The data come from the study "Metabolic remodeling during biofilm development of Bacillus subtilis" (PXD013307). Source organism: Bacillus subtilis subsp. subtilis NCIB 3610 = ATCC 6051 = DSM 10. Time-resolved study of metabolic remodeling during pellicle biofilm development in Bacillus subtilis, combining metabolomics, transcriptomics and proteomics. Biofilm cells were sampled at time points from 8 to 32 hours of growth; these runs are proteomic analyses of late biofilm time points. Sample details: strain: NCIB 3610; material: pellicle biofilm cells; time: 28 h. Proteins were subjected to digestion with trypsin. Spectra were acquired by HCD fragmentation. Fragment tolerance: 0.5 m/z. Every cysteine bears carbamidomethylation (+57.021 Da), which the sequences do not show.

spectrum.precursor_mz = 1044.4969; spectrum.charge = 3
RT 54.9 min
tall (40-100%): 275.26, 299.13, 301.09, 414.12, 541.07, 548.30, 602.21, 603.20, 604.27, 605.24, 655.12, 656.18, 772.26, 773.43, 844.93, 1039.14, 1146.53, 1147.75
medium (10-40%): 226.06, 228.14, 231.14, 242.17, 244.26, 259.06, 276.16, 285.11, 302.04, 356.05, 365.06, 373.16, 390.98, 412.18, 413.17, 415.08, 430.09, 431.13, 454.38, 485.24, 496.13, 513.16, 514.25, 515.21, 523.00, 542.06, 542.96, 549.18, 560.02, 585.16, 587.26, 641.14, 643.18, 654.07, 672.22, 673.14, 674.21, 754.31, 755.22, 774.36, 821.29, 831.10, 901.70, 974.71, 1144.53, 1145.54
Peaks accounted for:
mz,ion
275.26,y2
548.30,y5
641.14,b5
365.06,b6²⁺
259.06,b2-NH3
373.16,b3-H2O or y3-NH3
Candidate peptides: {"KFDSYSEYFGVINHIMDSTSYVSADKK": "90%"}
Modifications: none; Chemical formula: C141H207N33O46S; Calculated mass: 3130.4594 Da; Intensity explained: 9%; Cleavages seen: 4 of 26; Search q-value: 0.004; Protein: Uncharacterized metallophosphoesterase-like protein YydB (yydB, Q45600); Position in protein: 380-406; Organism: Bacillus subtilis; Observed mass: 3130.469 Da; Residues the ladder does not order: K1-Y5, E7-V22, S23-D25